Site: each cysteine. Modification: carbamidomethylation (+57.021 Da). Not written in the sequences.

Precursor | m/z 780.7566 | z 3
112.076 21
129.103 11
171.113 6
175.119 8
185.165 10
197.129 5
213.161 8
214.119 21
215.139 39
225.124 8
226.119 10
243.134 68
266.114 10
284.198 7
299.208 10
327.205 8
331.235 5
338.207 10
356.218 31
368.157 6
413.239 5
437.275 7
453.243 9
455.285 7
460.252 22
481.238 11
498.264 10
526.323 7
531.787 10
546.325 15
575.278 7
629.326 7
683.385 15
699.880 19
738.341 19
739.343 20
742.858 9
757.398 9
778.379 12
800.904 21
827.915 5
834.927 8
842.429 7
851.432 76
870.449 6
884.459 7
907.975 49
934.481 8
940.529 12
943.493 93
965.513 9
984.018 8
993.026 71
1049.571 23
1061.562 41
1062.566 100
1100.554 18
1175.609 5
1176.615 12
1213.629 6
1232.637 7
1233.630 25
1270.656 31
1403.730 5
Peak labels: y1-H2O 129.103 | int(VA) 171.113 | int(IV-CO) 185.165 | int(IV) 213.161 | a2 215.139 | b2-H2O 225.124 | b2 243.134 | int(IVA) 284.198 | int(KGL) 299.208 | y3 331.235 | b3-H2O 338.207 | b3 356.218 | b4-H2O 437.275 | b4 455.285 | b5 526.323 | y5 546.325 | y6 683.385 | y13(2+) 699.880 | y14(2+) 757.398 | y15(2+) 800.904 | y16-H2O(2+) 842.429 | y16(2+) 851.432 | y17(2+) 907.975 | y18-H2O(2+) 934.481 | y9 940.529 | y18(2+) 943.493 | y19-H2O(2+) 984.018 | y19(2+) 993.026 | y20(2+) 1049.571 | y10 1100.554 | y11 1213.629 | y12 1270.656
Leading candidate: ELIVAITSDKGLCGSIHSQLAK [99%]
Chemical formula: C101H174N28O33S
Calculated mass: 2339.2519 Da
Precursor error: -1.7 ppm
Cleavages seen: 15 of 21
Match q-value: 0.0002
Protein: ATP synthase subunit gamma, mitochondrial (ATP3, P38077)
Position in protein: 105-126
Residues whose order the peaks leave open: E1-L2, G14-I16, S18-Q19, L20-K22

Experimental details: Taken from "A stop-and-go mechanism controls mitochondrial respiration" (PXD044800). Species of origin: Saccharomyces cerevisiae. Sample details: material: mitochondria. Digested with trypsin. Instrument: Orbitrap Exploris 480.